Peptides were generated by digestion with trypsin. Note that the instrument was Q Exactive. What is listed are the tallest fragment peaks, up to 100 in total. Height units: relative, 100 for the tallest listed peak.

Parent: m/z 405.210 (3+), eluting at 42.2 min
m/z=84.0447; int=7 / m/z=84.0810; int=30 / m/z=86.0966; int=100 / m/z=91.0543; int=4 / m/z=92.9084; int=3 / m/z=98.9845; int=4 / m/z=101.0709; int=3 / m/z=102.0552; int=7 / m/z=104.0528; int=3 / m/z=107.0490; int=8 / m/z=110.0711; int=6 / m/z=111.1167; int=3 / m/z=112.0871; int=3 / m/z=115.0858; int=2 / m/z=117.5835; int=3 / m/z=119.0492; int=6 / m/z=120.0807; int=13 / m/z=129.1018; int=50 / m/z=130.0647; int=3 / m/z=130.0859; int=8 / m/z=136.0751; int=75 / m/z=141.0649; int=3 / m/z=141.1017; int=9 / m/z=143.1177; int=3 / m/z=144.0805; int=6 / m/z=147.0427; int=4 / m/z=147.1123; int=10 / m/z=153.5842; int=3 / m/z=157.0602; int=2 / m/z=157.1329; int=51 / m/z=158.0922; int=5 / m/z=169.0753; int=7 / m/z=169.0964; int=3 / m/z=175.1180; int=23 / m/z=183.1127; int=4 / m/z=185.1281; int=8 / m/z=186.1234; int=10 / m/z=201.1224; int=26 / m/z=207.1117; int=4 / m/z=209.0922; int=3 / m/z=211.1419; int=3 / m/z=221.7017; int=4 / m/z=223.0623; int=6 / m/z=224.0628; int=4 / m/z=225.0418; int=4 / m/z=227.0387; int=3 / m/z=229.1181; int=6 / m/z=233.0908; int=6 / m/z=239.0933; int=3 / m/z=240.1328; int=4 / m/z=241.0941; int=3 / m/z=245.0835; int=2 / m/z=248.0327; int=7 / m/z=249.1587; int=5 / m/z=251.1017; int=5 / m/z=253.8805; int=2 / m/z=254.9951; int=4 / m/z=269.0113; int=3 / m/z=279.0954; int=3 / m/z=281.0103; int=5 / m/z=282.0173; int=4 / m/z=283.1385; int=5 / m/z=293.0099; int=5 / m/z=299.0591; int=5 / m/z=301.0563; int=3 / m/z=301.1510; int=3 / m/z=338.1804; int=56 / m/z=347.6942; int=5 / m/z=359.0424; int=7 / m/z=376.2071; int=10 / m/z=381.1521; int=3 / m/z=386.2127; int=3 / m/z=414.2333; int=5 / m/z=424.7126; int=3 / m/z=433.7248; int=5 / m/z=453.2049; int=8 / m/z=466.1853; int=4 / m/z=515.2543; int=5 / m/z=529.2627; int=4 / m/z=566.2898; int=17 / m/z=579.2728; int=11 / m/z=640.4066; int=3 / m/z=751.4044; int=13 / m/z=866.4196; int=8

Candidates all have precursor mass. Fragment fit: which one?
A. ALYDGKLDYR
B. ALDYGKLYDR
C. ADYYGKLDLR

(A)
Matches among the b and y ions: 11 for A, 8 for B and 1 for C.

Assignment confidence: 0.99
Peak annotations: imm(K-NH3) at 84.0810, imm(L/I) at 86.0966, imm(R-NH3) at 112.0871, imm(Y) at 136.0751, a2 at 157.1329, y1-NH3 at 158.0922, y1 at 175.1180, b2 at 185.1281, internal GK at 186.1234, internal LD-CO at 201.1224, internal LD at 229.1181, internal YD-CO at 251.1017, internal YD at 279.0954, internal DGK at 301.1510, y2 at 338.1804, y5++ at 347.6942, y6++ at 376.2071, internal DGKL at 414.2333, y7-H2O++ at 424.7126, y7++ at 433.7248, y3 at 453.2049, y8++ at 515.2543, y4 at 566.2898, y6 at 751.4044, y7 at 866.4196